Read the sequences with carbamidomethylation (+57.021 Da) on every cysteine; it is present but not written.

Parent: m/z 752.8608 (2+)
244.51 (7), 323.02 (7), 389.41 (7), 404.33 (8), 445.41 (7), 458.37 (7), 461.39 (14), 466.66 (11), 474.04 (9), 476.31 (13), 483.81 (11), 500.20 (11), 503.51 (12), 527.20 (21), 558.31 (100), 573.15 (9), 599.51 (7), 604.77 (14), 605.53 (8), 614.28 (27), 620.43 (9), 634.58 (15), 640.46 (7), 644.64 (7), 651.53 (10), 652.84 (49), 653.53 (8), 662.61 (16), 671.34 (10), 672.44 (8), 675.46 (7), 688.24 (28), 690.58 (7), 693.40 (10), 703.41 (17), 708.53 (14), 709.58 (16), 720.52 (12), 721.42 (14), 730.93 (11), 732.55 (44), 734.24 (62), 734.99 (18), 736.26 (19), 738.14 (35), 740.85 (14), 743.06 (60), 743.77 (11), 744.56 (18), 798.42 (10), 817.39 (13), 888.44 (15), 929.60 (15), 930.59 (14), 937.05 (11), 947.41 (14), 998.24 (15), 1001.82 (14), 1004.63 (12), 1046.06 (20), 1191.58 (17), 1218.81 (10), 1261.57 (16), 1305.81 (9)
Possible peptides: {"VTLTSDGCLPGCPK": "confident"}
Mass error: +0.6 ppm
Matched intensity: 27%
Observed mass: 1503.707 Da
Explained peaks:
- y3, 404.33
- y4, 461.39
- y5, 558.31
- b6-H2O, 599.51
- y12^2, 652.84
- y6, 671.34
- y13^2, 703.41
- precursor-H2O^2, 743.77
- y8, 888.44
- b9-H2O, 929.60
- b9, 947.41
- y11, 1191.58
- b12, 1261.57

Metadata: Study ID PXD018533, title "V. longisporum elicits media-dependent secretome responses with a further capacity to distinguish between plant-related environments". The sample was sourced from Verticillium longisporum. Conditions of this sample: strain: Vl43; material: culture supernatant (exoproteome); medium: simulated xylem medium; time: 4 days in test medium after 4 days pre-culture. The peptides result from digestion with trypsin. Fragmentation was carried out by CID, with LTQ Orbitrap Velos as the instrument. Low-resolution MS/MS; allow 0.5 m/z on fragment masses.